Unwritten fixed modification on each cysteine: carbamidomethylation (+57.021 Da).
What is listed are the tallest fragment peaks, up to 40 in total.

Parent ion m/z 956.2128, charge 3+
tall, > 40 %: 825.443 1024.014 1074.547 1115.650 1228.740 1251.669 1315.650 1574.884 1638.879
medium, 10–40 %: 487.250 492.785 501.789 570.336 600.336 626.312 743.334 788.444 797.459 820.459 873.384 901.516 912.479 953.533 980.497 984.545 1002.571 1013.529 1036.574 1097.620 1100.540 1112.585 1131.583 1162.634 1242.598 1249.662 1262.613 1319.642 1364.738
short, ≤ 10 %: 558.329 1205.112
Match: IPVVGGHAGITILPLISQM[Oxidation]KPQPAEVGK - strong
Formula: C130H220N34O36S; Error: +0.5 ppm; Explained intensity: 57%; Cleavages seen: 9 of 27; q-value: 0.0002; Neutral mass: 2865.617 Da; Order taken from the database: I1-G9, P14-I16, S17-M19, P21-Q22, P23-K28
What each peak is: b13 at 1228.740, y15 at 1638.879, y15-CH4SO at 1574.884, y12 at 1315.650, b12 at 1115.650, y8 at 825.443, y12-CH4SO at 1251.669, b11 at 1002.571, y6 at 600.336, b11-H2O at 984.545, b11-H2O^2+ at 492.785, b9 at 788.444, b11^2+ at 501.789, b10 at 901.516, y9 at 953.533, y13-CH4SO at 1364.738, y10-CH4SO at 1036.574, b12^2+ at 558.329
Probably co-isolated: VPASQPIQYNFDSYM[Oxidation]VTDVQPGQLR [z=3] - y5 at 570.336, y7 at 797.459, y8 at 912.479, y9 at 1013.529

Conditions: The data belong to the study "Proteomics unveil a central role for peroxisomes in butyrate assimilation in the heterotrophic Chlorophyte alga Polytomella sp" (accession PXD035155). The sample was taken from Polytomella sp. SAG 198.80. Sample conditions: strain: SAG 198.80; material: cells; medium: HBP medium with butyrate (1 gC/L); time: exponential growth phase. Enzymatic digestion was performed using trypsin. MS used: Q Exactive HF.